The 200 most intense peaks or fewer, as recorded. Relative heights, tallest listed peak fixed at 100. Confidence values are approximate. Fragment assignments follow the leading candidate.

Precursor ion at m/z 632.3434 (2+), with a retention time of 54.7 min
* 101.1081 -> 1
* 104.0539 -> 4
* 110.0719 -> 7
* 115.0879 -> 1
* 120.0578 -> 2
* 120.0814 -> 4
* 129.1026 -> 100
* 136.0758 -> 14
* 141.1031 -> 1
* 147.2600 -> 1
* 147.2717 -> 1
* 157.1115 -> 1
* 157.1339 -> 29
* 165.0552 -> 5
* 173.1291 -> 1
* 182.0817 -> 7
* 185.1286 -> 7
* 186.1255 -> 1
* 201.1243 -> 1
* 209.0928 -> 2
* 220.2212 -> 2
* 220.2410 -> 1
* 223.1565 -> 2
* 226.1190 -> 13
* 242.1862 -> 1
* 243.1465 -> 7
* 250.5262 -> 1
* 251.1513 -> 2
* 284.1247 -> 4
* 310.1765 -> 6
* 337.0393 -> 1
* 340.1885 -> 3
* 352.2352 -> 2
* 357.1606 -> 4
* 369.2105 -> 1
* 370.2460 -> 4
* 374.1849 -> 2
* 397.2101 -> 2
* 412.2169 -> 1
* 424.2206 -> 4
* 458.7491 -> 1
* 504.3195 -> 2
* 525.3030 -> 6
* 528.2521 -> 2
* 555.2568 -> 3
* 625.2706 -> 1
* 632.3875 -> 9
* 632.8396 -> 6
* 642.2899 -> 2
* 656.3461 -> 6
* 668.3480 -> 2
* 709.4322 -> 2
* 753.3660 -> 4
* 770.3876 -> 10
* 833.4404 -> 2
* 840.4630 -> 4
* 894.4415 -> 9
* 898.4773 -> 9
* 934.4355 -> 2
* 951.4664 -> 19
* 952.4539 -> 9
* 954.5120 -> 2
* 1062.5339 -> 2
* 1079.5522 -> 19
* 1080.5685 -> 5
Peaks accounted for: 182.0817 is y1 +Y, 310.1765 is y2 +K, 424.2206 is y3 +N, 555.2568 is y4 +M, 668.3480 is y5 +L, 894.4415 is y7 +PE, 951.4664 is y8 +G, 1079.5522 is y9 +K, 185.1286 is b2 +AI, 370.2460 is b4 +KG, 709.4322 is b7 +PEL, 840.4630 is b8 +M, 954.5120 is b9 +N, 934.4355 is y8-17, 1062.5339 is y9-17, 352.2352 is b4-18, 157.1339 is a2, 284.1247 is int. GPE, 340.1885 is int. PEL, 374.1849 is int. MNK, 397.2101 is int. GPEL, 412.2169 is int. KGPE, 101.1081 is Imm-K, 104.0539 is Imm-M, 136.0758 is Imm-Y
Putative peptide: AIKGPELMNKY - 99%
Modified residues: none; Elemental formula: C57H94N14O16S; Calculated monoisotopic mass: 1262.6693 Da; Error: +2.3 ppm; Cleavages seen: 8 of 10; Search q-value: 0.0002; Protein match: ATPase family gene 2 protein homolog A (AFG2A, Q8NB90); Protein's organism: Homo sapiens; Residues the ladder does not order: A1-I2, P5-E6

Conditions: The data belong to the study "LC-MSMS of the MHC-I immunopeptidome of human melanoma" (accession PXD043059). This one is from Homo sapiens. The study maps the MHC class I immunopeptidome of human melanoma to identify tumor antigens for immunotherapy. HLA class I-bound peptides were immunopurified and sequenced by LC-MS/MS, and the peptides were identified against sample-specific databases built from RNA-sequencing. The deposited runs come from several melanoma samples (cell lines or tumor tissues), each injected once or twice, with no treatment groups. The sample: extract: MHC class I immunoprecipitated peptides. Digestion protocol: none (no protease). Analysis was carried out on orbitrap.